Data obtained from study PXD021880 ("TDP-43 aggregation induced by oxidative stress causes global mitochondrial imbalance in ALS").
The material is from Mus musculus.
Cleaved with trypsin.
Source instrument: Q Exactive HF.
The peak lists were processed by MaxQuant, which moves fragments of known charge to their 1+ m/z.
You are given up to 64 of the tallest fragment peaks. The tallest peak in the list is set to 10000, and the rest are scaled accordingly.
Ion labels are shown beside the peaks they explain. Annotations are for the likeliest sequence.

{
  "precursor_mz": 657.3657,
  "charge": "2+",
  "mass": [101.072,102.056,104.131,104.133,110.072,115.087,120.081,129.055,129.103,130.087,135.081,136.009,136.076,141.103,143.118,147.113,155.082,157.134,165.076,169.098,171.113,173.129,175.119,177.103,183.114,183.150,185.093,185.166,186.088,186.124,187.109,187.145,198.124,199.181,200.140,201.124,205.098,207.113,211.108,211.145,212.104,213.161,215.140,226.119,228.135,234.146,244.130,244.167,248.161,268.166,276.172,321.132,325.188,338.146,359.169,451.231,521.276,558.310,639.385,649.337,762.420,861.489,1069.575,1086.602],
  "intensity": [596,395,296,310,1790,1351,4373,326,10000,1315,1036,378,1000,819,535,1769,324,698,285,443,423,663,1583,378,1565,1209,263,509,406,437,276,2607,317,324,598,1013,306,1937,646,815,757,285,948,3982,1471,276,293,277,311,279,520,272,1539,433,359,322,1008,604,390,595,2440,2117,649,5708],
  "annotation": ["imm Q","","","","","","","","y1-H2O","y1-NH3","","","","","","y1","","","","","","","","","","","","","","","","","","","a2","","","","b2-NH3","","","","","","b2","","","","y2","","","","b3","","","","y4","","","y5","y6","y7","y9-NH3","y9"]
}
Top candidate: LNPQVLQC(cam)LTK, confident
Mods: carbamidomethylation on C8
Elemental formula: C57H100N16O17S
Calculated monoisotopic mass: 1312.7173 Da
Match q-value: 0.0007
Observed mass: 1312.717 Da